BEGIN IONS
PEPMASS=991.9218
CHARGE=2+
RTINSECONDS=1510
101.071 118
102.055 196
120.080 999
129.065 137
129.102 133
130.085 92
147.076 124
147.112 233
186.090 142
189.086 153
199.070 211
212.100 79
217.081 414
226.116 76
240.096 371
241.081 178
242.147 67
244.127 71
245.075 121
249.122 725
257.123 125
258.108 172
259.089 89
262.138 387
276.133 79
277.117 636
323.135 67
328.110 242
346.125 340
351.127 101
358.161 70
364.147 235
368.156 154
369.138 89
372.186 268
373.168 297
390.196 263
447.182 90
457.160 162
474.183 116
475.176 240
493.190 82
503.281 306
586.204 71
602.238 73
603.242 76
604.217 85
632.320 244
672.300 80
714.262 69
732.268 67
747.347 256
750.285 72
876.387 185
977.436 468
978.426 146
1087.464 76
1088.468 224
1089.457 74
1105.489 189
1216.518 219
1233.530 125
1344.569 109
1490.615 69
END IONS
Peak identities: 147.11: y1, 262.14: y2, 390.20: y3, 503.28: y4, 632.32: y5, 747.35: y6, 876.39: y7, 977.44: y8, 1105.49: y9, 277.12: b2, 364.15: b3, 493.19: b4, 750.29: b6, 129.10: y1-18, 130.09: y1-17, 244.13: y2-18, 372.19: y3-18, 373.17: y3-17, 1088.47: y9-17, 1216.52: y10-17, 672.30: y11-18^2, 475.18: b4-18, 604.22: b5-18, 249.12: a2, 189.09: internal-Q[Deamidated]S-28, 199.07: internal-Q[Deamidated]S-18, 217.08: internal-Q[Deamidated]S, 240.10: internal-EQ-18, 241.08: internal-EE-18, 242.15: internal-LQ, 245.08: internal-ED, 257.12: internal-QQ, 258.11: internal-EQ, 259.09: internal-EE, 358.16: internal-DEL, 474.18: internal-SEEQ, 101.07: Imm-Q, 102.06: Imm-E, 120.08: Imm-F
First choice: FQ[Deamidated]SEEQQQTEDELQDK - 0.98
Explained intensity: 77%; Cleavages seen: 13 of 15; Source protein: Beta-casein (CSN2, P02666); Residues: 48-63; Measured neutral mass: 1981.829 Da; Order not shown by the fragments: F1-Q2, E5-Q6

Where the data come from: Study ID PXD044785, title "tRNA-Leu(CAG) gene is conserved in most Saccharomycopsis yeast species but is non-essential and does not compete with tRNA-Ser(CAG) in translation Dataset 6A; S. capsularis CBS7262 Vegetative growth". Derived from Saccharomycopsis capsularis. The study asks whether the conserved tRNA-Leu(CAG) gene in Saccharomycopsis yeasts causes CUG codons to be translated as leucine, particularly during sporulation. This dataset profiles the proteome of vegetatively grown S. capsularis CBS7262. One sample was analysed as a fractionated digest and as a whole cell lysate, to check CUG codon translation by mass spectrometry. The sample: strain: CBS7262; material: cells; time: vegetative growth, 3 days; medium: YPD agar. The protease here was trypsin. Tandem mass spectra were obtained on Q Exactive by means of HCD fragmentation.